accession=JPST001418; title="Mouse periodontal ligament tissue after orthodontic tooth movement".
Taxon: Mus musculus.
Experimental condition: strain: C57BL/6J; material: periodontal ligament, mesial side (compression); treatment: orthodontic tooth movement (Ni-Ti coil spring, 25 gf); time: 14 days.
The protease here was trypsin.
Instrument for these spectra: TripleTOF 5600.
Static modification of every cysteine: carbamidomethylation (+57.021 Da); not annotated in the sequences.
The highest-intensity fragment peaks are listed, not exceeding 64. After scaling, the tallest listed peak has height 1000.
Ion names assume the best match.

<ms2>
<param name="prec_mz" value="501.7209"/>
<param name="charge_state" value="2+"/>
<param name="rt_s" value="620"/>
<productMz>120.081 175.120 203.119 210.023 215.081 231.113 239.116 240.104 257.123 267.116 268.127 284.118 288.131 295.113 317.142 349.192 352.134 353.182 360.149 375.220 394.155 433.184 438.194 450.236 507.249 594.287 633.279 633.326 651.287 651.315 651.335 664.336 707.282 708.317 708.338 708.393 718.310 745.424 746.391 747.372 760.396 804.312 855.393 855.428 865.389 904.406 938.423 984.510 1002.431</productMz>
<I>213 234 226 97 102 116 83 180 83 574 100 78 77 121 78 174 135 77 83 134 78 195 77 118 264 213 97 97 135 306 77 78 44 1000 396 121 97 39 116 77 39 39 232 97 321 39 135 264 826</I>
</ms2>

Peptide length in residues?
The peptide has 10 residues.

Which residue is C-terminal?
Arginine, R.

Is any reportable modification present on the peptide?
Yes, list oxidation on M1.

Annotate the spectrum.
175.120 = y1 +R | 450.236 = y4 +TSS | 507.249 = y5 +G | 594.287 = y6 +S | 651.315 = y7 +G | 708.317 = y8 +G | 855.393 = y9 +F | 295.113 = b2 +M(+15.99)F | 352.134 = b3 +G | 231.113 = b2-CH4SO | 267.116 = a2 | 1002.431 = parent | 120.081 = immonium F

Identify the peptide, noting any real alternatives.
M(+15.99)FGGSGTSSR (very high)

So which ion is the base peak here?
m/z 708.317 is labelled y8, which refers to the last 8 residues (GGSGTSSR), charge 1+.

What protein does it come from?
Vimentin (Vim, P20152), residues 14 to 23.

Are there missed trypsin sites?
Zero.

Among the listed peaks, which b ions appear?
b2 and b3.